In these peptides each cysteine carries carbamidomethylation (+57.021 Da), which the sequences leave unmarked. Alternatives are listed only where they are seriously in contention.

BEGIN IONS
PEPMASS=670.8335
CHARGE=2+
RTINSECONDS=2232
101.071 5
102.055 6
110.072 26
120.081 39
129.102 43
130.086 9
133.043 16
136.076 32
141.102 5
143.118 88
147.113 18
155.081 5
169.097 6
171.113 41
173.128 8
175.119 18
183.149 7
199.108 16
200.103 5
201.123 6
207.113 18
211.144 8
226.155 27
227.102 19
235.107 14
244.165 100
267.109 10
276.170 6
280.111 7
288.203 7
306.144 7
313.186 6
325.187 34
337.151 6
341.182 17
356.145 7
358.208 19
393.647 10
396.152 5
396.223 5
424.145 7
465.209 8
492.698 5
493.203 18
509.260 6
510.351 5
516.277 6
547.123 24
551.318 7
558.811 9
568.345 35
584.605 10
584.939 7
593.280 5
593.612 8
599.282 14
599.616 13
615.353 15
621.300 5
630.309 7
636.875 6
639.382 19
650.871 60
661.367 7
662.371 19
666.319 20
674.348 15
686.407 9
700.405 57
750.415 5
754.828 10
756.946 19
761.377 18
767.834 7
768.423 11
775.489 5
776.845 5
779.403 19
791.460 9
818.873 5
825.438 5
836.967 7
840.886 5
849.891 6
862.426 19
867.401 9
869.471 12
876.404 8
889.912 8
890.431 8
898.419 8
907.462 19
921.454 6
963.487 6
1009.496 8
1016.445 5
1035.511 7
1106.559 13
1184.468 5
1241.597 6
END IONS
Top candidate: AYAQQLTEW[Trp->Kynurenin]AR
Conf.: unlikely
Could also be: -
Peak annotations: 101.071 = Q immonium | 102.055 = E immonium | 136.076 = Y immonium | 175.119 = y1 | 207.113 = a2 | 235.107 = b2 | 306.144 = b3 | 509.260 = y8-H2O^2 | 666.319 = y5 | 779.403 = y6 | 890.431 = y7-NH3 | 907.462 = y7 | 1035.511 = y8 | 1106.559 = y9

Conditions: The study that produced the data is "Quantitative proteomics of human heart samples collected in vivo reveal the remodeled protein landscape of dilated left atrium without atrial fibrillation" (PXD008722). This sample is of Homo sapiens origin. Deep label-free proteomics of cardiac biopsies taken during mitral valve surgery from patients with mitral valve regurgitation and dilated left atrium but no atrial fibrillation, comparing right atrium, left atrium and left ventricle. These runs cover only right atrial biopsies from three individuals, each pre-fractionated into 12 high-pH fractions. Digest: trypsin. MS instrument: Q Exactive | fragmentation: HCD.